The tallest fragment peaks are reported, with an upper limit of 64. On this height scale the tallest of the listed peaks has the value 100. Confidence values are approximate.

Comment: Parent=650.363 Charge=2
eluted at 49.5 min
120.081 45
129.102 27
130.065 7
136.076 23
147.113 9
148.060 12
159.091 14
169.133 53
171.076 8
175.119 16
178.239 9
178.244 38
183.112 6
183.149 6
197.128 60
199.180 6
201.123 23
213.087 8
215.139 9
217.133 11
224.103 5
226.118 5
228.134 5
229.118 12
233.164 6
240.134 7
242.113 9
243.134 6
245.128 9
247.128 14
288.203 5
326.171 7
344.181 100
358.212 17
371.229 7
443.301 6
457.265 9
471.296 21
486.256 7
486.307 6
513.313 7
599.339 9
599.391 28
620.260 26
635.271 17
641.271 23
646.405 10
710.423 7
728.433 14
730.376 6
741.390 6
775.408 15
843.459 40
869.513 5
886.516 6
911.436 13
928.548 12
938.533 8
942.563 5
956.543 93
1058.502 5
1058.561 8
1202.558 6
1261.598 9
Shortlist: {"DLEKPFLLPVE": 0.99}
Molecular formula: C62H98N12O18 | Calculated mass: 1298.7122 Da | From protein: Elongation factor Tu, mitochondrial (TUFM, P49411) | Protein positions: 256-266 | Taxon: Homo sapiens | Peptide ends: one end was not made by the enzyme | Order taken from the database: D1-L2, P5-F6
Assigned peaks: imm F 120.081 | y1 148.060 | a2 201.123 | b2 229.118 | y2 247.128 | y3-H2O 326.171 | y3 344.181 | internal PFL 358.212 | internal LEK 371.229 | y4 457.265 | internal PFLL 471.296 | b4 486.256 | internal KPFL 486.307 | b6 730.376 | b7 843.459 | a8 928.548 | b8-H2O 938.533 | y8 942.563 | b8 956.543

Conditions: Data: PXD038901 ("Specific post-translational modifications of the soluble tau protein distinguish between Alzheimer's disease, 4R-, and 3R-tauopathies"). In terms of species, the sample is from Homo sapiens. Conditions of this sample: material: post mortem brain cortex. Peptides were generated by digestion with trypsin. Peptides were fragmented with HCD and the spectra were recorded on Orbitrap Fusion Lumos.